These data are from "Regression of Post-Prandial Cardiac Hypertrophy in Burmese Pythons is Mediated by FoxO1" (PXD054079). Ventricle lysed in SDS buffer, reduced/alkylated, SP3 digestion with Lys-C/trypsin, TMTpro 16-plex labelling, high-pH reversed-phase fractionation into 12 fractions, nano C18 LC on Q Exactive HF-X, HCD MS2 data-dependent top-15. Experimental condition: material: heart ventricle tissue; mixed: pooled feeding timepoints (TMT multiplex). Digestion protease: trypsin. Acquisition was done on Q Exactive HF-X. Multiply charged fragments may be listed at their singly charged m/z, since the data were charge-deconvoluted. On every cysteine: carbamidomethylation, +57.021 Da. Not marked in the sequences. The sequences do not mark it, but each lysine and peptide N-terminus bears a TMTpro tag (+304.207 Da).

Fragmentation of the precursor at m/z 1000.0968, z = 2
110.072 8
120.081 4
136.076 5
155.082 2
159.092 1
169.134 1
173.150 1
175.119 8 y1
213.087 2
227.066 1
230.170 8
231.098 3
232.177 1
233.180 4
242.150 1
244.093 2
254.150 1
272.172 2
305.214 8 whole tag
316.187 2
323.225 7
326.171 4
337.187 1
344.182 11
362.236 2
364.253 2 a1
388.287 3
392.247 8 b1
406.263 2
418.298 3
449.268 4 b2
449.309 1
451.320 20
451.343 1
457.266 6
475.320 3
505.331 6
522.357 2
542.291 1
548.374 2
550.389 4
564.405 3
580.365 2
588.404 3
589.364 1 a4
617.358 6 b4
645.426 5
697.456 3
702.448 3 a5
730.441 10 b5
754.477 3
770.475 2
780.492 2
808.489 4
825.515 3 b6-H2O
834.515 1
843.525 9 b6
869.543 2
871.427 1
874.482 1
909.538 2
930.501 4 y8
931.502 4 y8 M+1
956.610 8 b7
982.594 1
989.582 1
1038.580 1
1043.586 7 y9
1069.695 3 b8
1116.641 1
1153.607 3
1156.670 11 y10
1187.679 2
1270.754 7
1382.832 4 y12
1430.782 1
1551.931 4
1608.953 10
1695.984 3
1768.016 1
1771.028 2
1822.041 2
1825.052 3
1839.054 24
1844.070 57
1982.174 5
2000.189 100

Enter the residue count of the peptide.
Length: 16 residues.

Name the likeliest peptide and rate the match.
SGPALIILGIQSLQER
Match confidence: high